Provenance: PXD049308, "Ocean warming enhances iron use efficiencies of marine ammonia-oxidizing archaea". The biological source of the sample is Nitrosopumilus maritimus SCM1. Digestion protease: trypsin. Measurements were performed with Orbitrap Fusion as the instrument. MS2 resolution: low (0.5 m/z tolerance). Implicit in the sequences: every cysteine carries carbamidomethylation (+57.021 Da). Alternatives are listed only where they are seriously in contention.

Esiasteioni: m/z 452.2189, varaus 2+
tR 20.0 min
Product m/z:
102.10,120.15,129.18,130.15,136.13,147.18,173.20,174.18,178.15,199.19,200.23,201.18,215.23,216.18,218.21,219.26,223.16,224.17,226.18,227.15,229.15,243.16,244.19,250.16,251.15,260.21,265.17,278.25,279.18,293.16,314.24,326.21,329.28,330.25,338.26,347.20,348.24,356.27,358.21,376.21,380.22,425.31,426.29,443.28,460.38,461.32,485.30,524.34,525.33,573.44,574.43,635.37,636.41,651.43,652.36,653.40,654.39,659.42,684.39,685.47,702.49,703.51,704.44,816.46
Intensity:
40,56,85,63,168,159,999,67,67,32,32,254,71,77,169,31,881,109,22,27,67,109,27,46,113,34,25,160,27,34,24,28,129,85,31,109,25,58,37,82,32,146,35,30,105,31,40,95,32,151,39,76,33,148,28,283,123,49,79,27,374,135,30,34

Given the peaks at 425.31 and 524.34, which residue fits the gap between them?
The observed gap, 99.03, agrees with the residue mass of valine (V), 99.07.

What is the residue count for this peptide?
Number of residues: 7.

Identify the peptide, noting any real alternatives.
{"SYEVFMK": "confident, 99%"}

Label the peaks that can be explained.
{"Imm-F": 120.15, "y1-H2O": 129.18, "Imm-Y": 136.13, "y1": 147.18, "a2": 223.16, "b2": 251.15, "y2-H2O": 260.21, "y2": 278.25, "b3": 380.22, "y3": 425.31, "y3 iso1": 426.29, "parent-H2O++": 443.28, "y4": 524.34, "y4 iso1": 525.33, "y5-H2O": 635.37, "y5": 653.40, "y5 iso1": 654.39, "y6": 816.46}

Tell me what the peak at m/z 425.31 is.
Identity of m/z 425.31: y3 - the last 3 residues (FMK), charge 1+.